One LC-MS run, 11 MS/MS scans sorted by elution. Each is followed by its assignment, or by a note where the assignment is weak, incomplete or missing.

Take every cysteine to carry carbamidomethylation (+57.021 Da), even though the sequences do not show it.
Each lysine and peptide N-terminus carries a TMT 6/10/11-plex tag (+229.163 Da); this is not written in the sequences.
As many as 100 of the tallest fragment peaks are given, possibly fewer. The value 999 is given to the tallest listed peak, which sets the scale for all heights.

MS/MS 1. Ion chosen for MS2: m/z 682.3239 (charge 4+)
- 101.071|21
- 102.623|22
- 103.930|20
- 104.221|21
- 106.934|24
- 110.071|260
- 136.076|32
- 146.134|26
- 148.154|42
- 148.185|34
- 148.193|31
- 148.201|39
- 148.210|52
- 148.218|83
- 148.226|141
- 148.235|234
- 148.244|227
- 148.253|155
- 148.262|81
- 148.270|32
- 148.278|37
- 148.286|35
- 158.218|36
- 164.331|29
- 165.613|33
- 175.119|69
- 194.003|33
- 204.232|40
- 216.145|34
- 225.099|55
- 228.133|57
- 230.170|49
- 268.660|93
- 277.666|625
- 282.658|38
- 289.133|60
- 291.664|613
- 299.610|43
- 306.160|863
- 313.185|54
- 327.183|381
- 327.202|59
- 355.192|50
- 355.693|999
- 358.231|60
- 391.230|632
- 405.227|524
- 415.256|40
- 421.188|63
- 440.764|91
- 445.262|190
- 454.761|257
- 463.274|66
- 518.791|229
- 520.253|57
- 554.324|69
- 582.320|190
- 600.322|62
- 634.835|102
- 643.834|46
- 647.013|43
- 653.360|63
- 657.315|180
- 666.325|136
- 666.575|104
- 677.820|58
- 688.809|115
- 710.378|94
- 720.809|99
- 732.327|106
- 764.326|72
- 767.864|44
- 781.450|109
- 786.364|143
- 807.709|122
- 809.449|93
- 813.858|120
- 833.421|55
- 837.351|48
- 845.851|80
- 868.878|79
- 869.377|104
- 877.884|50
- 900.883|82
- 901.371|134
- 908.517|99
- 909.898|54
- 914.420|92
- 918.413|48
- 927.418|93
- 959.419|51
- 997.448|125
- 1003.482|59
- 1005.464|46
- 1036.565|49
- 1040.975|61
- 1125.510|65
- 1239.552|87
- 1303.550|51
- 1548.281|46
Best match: QSHAGVVQYSHNQM(+15.99)QEHVDMR, probability 0.99
Theoretical neutral mass: 2725.2652 Da; Bond coverage: 19 of 20
Ions assigned: Imm-Q = 101.071 | Imm-H = 110.071 | Imm-Y = 136.076 | y1 = 175.119 | internal-SH = 225.099 | internal-VQ = 228.133 | intact tag = 230.170 | b3-H2O++ = 282.658 | y2-NH3 = 289.133 | b3++ = 291.664 | y2 = 306.160 | b4++ = 327.183 | internal-VVQ = 327.202 | b5++ = 355.693 | b1 = 358.231 | b6++ = 405.227 | y3 = 421.188 | b2 = 445.262 | b7++ = 454.761 | b8++ = 518.791 | y4 = 520.253 | a3 = 554.324 | b3 = 582.320 | b9++ = 600.322 | b10-H2O++ = 634.835 | b10++ = 643.834 | b4 = 653.360 | y5 = 657.315 | precursor-CH4SO++++ = 666.325 | precursor-CH4SO++++ iso1 = 666.575 | precursor-H2O++++ = 677.820 | y11-CH4SO++ = 688.809 | b5 = 710.378 | y11++ = 720.809 | y12-CH4SO++ = 732.327 | y12++ = 764.326 | a6 = 781.450 | y6 = 786.364 | b19+++ = 807.709 | b6 = 809.449 | y13-CH4SO++ = 813.858 | b13++ = 833.421 | y13-NH3++ = 837.351 | y13++ = 845.851 | y14-H2O++ = 900.883 | y14-NH3++ = 901.371 | b7 = 908.517 | y7 = 914.420 | y15-CH4SO++ = 927.418 | y15++ = 959.419 | y8-CH4SO = 997.448 | b8 = 1036.565 | y9-CH4SO = 1125.510 | y10-CH4SO = 1239.552 | y10 = 1303.550

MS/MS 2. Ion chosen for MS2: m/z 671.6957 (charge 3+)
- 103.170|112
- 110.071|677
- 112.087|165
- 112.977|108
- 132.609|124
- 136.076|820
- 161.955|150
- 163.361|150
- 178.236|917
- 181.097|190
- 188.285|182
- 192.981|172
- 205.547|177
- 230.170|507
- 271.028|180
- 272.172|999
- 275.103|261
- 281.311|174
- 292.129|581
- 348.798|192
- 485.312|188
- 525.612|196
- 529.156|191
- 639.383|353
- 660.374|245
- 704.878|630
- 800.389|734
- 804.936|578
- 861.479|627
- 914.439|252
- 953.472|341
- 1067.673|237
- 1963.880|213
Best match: AIETKEEMGDYIR, probability 0.55
Ions assigned: Imm-R-NH3 = 112.087 | Imm-Y = 136.076 | intact tag = 230.170 | y11++ = 800.389

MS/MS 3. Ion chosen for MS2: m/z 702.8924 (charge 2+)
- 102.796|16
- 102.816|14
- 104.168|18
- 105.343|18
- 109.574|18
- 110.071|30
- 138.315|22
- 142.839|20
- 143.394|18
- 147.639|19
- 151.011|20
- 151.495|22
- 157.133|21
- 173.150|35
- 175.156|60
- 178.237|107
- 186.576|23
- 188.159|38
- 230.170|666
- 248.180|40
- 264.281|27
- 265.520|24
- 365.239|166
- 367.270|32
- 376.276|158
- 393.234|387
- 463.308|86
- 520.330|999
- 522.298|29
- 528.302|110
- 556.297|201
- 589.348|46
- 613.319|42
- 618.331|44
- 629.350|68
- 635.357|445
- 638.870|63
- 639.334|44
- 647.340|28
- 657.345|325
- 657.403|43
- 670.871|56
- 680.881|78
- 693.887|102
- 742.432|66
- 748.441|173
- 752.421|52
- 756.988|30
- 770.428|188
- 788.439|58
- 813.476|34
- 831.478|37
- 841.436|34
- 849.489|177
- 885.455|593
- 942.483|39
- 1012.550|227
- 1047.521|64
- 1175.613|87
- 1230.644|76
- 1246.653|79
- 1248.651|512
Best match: unknown

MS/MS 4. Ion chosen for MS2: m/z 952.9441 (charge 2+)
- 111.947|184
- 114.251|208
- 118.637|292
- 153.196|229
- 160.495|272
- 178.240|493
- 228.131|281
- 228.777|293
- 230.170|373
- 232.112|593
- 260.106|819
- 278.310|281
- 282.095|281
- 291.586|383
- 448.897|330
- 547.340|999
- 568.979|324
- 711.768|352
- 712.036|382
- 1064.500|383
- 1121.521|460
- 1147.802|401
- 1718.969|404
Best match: none found

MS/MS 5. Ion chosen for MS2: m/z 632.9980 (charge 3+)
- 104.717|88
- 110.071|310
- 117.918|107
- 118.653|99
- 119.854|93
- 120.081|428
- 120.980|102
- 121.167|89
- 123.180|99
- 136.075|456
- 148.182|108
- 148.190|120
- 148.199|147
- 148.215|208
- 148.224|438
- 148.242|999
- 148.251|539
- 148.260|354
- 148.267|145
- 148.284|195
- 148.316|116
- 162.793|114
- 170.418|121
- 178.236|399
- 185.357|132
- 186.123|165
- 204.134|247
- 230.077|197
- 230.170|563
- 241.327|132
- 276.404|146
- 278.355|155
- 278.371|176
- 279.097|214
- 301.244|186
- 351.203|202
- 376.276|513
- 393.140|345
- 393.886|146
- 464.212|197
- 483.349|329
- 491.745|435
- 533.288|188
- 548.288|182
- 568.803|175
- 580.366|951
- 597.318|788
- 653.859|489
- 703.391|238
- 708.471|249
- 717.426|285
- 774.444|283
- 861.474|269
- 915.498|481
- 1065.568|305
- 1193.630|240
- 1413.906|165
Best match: unknown

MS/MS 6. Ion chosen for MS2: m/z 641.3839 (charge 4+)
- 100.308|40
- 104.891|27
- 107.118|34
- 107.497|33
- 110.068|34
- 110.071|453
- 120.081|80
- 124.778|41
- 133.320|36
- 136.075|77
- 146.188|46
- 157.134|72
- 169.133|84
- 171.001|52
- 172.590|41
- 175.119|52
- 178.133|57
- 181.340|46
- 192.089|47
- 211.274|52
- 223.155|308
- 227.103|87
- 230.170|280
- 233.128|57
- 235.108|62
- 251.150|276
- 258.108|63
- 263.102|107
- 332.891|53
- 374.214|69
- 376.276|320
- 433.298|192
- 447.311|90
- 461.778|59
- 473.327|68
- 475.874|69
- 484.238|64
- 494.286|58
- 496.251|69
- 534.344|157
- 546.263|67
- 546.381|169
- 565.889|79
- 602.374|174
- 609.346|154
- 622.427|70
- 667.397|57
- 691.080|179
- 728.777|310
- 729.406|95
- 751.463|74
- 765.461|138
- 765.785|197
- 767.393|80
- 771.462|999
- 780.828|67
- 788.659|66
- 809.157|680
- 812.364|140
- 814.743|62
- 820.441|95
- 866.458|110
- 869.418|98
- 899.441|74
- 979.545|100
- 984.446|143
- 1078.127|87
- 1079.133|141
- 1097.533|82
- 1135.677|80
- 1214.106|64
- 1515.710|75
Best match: unknown

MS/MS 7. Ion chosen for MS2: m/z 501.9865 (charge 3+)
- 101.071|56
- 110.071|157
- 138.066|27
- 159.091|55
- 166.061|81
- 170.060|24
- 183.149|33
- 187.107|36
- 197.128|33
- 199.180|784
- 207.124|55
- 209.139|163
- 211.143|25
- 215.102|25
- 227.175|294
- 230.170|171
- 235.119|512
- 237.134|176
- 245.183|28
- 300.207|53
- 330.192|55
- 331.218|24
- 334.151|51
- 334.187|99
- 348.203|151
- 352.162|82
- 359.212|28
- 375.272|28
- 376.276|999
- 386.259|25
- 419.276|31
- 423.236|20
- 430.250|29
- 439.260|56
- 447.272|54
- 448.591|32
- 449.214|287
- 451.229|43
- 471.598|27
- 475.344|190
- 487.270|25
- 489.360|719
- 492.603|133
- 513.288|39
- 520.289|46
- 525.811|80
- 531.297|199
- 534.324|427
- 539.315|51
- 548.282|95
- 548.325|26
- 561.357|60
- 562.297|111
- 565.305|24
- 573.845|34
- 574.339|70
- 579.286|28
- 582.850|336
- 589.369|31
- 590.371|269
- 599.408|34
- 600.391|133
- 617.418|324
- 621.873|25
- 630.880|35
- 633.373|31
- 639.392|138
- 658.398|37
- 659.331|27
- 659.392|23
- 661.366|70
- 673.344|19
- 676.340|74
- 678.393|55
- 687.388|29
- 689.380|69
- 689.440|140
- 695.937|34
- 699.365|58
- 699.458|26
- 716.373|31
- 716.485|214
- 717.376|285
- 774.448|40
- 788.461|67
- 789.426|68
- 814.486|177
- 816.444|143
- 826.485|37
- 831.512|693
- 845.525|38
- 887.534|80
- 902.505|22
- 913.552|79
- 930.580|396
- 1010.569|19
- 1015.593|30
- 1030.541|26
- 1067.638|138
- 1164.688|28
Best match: unknown

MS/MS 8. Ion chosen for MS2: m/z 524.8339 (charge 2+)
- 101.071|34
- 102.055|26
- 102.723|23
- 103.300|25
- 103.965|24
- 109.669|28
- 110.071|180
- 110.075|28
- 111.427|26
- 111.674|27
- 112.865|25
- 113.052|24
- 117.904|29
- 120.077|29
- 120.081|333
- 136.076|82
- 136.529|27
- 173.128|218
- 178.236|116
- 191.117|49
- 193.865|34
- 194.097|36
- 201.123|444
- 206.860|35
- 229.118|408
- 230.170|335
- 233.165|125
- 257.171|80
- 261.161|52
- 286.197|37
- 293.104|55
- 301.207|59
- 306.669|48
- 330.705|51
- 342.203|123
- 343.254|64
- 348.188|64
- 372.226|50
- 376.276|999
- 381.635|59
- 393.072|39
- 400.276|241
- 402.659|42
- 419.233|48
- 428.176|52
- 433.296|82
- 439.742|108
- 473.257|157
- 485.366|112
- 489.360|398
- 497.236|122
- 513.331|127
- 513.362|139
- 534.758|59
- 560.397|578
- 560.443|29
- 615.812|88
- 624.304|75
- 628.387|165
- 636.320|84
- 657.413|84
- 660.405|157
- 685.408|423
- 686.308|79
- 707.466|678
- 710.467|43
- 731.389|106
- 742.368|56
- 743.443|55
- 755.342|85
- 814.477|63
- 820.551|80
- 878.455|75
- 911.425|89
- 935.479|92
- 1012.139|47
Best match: none found

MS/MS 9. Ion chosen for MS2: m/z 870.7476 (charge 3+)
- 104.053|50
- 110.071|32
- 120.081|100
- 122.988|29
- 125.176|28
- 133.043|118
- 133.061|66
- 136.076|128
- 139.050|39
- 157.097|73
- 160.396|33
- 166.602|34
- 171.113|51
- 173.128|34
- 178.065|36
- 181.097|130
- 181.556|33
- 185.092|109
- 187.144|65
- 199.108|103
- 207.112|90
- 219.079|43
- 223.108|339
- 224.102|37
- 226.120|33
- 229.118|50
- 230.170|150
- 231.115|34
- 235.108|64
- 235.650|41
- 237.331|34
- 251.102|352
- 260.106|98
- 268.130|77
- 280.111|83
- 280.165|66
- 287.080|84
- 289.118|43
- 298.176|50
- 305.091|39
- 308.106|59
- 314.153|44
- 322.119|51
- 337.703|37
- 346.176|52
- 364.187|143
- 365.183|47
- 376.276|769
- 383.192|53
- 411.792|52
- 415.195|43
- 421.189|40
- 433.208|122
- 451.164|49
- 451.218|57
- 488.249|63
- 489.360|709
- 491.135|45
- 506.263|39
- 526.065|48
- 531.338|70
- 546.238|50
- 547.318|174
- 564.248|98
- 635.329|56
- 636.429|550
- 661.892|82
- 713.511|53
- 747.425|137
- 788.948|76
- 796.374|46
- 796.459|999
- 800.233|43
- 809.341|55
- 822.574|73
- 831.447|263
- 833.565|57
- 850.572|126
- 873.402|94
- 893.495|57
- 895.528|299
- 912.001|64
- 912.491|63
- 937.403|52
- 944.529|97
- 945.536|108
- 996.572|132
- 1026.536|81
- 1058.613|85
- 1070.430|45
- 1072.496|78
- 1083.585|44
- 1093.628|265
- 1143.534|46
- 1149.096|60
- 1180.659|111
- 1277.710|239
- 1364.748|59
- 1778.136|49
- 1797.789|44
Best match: no reliable match

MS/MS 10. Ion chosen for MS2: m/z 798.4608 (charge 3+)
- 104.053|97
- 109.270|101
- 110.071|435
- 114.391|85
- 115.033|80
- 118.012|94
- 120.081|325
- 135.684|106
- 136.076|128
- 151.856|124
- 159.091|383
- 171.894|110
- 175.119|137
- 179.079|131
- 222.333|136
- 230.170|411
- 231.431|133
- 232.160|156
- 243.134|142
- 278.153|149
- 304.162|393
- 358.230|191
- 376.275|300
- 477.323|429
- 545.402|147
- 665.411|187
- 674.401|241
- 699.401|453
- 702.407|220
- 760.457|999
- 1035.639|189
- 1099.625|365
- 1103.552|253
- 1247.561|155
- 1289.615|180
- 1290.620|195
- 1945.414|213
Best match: unknown

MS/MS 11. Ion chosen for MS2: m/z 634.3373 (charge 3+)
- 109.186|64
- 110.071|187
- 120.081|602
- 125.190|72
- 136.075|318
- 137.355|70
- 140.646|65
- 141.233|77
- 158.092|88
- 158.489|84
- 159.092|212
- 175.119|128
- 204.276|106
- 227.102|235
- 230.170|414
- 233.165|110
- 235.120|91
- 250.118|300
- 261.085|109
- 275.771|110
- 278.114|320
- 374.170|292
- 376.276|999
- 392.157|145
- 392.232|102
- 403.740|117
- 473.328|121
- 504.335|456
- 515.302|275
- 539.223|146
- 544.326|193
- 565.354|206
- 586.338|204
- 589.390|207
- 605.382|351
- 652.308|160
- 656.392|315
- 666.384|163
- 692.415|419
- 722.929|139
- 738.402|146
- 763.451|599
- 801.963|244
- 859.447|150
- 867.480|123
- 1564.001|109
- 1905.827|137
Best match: no confident match

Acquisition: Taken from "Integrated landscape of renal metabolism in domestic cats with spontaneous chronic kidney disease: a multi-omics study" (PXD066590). Sample source (organism): Felis catus. Sample conditions: material: kidney medulla. Proteolysis was carried out with trypsin. Which instrument? Orbitrap Fusion Lumos.